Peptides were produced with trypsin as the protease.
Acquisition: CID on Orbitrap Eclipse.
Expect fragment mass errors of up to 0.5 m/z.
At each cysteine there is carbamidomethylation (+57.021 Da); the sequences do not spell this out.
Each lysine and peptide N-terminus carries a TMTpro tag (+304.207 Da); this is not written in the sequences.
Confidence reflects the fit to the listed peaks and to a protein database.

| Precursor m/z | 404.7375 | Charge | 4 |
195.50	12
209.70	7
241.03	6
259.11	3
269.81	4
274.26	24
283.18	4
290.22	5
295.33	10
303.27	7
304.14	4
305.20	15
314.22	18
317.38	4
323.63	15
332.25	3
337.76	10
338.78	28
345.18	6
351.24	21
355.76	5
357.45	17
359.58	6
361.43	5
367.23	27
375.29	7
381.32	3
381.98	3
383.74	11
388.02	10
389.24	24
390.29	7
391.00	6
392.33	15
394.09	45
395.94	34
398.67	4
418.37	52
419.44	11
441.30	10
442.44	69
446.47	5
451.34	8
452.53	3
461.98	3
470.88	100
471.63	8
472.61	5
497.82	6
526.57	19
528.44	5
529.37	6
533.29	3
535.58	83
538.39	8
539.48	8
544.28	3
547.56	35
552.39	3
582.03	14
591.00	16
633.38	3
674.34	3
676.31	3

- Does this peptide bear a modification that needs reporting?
  No modification to report.

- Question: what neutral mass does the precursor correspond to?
  Mass (neutral) 1614.921 Da, computed as (m/z − 1.00728) × 4.

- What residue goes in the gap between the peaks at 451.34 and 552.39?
  Observed difference: 101.05. Matching residue: threonine (T). Residue mass: 101.05.

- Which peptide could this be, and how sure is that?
  LEEGPPHTK
Assignment confidence: firm

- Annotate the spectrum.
  295.33 [y5+++] | 357.45 [y7+++] | 367.23 [b4++] | 394.09 [y4++] | 418.37 [b1] | 419.44 [b1 13C] | 442.44 [y5++] | 451.34 [y1] | 452.53 [y1 13C] | 470.88 [y6++] | 529.37 [b2-H2O] | 535.58 [y7++] | 547.56 [b2] | 552.39 [y2] | 676.31 [b3]

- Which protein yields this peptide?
  Solute carrier family 12 member 6 (Slc12a6, Q924N4), residues 745 to 753 (not unique: other genes encoding it, 4).

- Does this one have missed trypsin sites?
  Missed sites: 0.

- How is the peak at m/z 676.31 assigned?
  The ion at m/z 676.31 is b3, corresponding to the first 3 residues (LEE), charge 1+.

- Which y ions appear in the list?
  y1, y2, y4, y5, y6 and y7.